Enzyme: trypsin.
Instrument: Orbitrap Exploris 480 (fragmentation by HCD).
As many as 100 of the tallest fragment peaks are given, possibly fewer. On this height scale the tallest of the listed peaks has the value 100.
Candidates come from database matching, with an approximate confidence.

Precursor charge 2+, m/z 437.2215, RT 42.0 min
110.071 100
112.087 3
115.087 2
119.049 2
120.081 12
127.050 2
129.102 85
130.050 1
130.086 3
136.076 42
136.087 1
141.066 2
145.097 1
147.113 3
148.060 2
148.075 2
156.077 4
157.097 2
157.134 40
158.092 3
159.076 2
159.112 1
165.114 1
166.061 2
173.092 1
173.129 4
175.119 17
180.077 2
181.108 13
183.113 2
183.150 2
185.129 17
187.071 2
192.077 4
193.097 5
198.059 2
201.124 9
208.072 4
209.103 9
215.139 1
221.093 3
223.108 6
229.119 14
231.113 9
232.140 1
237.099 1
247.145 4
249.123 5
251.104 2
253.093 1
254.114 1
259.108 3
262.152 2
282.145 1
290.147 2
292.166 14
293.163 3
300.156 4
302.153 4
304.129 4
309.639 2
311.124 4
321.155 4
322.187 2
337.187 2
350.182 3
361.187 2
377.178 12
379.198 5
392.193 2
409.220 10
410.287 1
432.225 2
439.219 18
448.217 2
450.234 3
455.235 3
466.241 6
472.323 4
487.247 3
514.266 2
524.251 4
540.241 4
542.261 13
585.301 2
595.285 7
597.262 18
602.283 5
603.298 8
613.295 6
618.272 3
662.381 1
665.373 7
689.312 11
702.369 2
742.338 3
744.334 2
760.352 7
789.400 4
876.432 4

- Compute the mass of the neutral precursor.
  The value is 872.428 Da, the product of (m/z − 1.00728) and 2.

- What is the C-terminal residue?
  Glutamate [E].

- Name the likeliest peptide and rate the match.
  LASYKYE (prob. 99%)

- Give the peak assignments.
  {"y1-H2O": 130.050, "immonium Y": 136.076, "y1": 148.060, "a2": 157.134, "b2": 185.129, "y2": 311.124, "int. SYK-H2O": 361.187, "int. SYK": 379.198, "y3": 439.219, "int. ASYK": 450.234, "int. SYKY": 542.261, "y4": 602.283, "y5": 689.312, "y6-H2O": 742.338, "y6": 760.352}
Further peaks fit a co-eluting peptide: YGNPSSVHSFGR (3+, m/z 436.54): y1 175.119, b2 221.093, y2 232.140, y4 466.241, y5 603.298, y6 702.369, y7 789.400, y8 876.432